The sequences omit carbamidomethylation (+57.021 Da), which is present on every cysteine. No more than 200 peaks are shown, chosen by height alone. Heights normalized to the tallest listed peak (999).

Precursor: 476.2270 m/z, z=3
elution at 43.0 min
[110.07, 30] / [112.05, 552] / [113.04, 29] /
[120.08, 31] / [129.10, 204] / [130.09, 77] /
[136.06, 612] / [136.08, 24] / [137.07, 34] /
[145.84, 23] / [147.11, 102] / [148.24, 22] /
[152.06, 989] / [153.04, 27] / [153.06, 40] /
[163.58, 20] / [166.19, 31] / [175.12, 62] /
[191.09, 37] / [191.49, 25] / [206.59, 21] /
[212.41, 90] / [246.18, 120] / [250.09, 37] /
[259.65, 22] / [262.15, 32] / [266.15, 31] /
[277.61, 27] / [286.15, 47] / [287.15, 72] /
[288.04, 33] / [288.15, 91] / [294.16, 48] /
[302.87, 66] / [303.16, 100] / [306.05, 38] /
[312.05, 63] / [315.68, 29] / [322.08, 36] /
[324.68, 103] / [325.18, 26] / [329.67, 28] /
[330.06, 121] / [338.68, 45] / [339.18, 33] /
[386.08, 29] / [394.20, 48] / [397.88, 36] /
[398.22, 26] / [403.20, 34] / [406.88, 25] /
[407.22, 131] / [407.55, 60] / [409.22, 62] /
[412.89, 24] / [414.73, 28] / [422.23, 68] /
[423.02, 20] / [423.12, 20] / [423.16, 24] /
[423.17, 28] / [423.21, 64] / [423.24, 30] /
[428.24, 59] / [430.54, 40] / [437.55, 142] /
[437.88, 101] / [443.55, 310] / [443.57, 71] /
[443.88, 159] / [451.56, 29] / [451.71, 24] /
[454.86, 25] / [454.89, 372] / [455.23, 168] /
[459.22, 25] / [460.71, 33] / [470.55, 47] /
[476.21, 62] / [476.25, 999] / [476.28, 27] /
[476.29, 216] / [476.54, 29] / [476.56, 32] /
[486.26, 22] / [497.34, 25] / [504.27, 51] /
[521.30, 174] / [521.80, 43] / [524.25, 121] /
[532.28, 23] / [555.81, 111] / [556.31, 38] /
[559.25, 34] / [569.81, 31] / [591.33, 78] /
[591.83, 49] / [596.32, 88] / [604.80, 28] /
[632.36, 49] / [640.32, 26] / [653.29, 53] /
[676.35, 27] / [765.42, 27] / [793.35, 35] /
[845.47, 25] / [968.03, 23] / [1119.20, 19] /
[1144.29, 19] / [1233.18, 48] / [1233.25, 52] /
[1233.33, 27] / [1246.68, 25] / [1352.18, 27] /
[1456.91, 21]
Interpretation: M(ox)AS(ph)PVNVKEEVK
ID confidence: very likely
Modifications: oxidation on M1 and phosphorylation on S3 | Theoretical neutral mass: 1425.6575 Da | Intensity explained: 21% | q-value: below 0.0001 | Species: Homo sapiens
Fragment matches: 129.10 [y(1)-H2O] | 130.09 [y(1)-NH3] | 147.11 [y(1)] | 191.09 [a(2)] | 246.18 [y(2)] | 322.08 [b(3)-CH4SO] | 386.08 [b(3)] | 414.73 [y(7)-NH3 2+] | 443.57 [precursor-H3PO4 3+] | 454.89 [precursor-CH4SO 3+] | 455.23 [precursor-CH4SO 3+ isotope] | 470.55 [precursor-NH3 3+] | 486.26 [y(4)-H2O] | 504.27 [y(4)] | 521.30 [y(9) 2+] | 521.80 [y(9) 2+ isotope] | 555.81 [y(10)-H3PO4 2+] | 556.31 [y(10)-H3PO4 2+ isotope] | 591.33 [y(11)-H3PO4 2+] | 591.83 [y(11)-H3PO4 2+ isotope] | 604.80 [y(10) 2+] | 632.36 [y(5)] | 640.32 [y(11) 2+] | 845.47 [y(7)]

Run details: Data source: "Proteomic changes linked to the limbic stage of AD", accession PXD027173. Taxon: Homo sapiens. Sample conditions: material: brain tissue, entorhinal cortex; clinical group: Alzheimer's disease (Braak stage III-IV); extract: Fe(III)-IMAC phosphopeptide enrichment. The protease here was trypsin. Instrument = Q Exactive HF; fragmentation = HCD.